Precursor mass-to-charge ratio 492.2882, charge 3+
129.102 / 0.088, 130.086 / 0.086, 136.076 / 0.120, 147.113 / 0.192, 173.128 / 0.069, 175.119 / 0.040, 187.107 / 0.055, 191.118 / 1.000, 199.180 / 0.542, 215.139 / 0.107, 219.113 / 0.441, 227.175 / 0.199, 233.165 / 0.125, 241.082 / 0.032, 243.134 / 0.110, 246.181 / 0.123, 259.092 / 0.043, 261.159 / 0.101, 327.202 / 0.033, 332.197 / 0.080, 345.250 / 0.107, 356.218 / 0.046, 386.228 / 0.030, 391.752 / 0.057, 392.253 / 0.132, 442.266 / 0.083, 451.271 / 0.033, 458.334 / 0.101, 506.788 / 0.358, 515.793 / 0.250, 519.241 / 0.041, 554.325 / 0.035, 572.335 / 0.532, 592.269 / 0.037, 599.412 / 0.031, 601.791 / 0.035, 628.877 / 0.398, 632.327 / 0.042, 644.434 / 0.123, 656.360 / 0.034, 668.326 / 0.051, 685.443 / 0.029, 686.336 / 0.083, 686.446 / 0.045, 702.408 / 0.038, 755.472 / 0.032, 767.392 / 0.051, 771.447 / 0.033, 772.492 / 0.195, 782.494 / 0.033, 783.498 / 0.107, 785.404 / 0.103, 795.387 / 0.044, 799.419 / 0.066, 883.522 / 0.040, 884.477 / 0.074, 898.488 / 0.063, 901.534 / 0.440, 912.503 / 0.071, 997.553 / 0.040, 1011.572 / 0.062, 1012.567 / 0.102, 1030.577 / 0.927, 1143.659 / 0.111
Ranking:
  AFLIEEQK[+58.0055]IVVK, 0.75
  anything else, 0.25
Neutral mass: 1473.843 Da
Interpreted peaks:
* 191.118 = a2
* 1030.577 = y8
* 199.180 = int LI-CO
* 572.335 = y9^2
* 219.113 = b2
* 901.534 = y7
* 628.877 = y10^2
* 506.788 = y8-H2O^2
* 515.793 = y8^2
* 227.175 = int LI
* 772.492 = y6
* 147.113 = y1
* 233.165 = int FL-CO
* 644.434 = y5
* 246.181 = y2
* 1143.659 = y9
* 243.134 = int IE
* 215.139 = int IE-CO
* 345.250 = y3
* 1012.567 = y8-H2O
* 261.159 = int FL
* 458.334 = y4
* 129.102 = y1-H2O
* 130.086 = y1-NH3
* 442.266 = y7-H2O^2
* 332.197 = b3
* 173.128 = y3^2
* 356.218 = int LIE
* 259.092 = int EE
* 883.522 = y7-H2O
* 702.408 = y11^2
* 656.360 = b11-NH3^2
* 451.271 = y7^2
* 755.472 = y6-NH3
* 241.082 = int EE-H2O

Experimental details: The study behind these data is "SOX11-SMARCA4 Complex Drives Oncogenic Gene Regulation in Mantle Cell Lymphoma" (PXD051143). The sample was prepared from Homo sapiens. Recorded for this sample: strain: JVM2; material: nuclear protein extract; genotype: BioID2-SOX11 fusion; treatment: doxycycline 0.1 ug/mL and biotin 50 uM; time: 24 h; extract: streptavidin pull-down of biotinylated proteins. Protease: trypsin. Fragmentation was carried out by HCD, with Orbitrap Fusion Lumos as the instrument.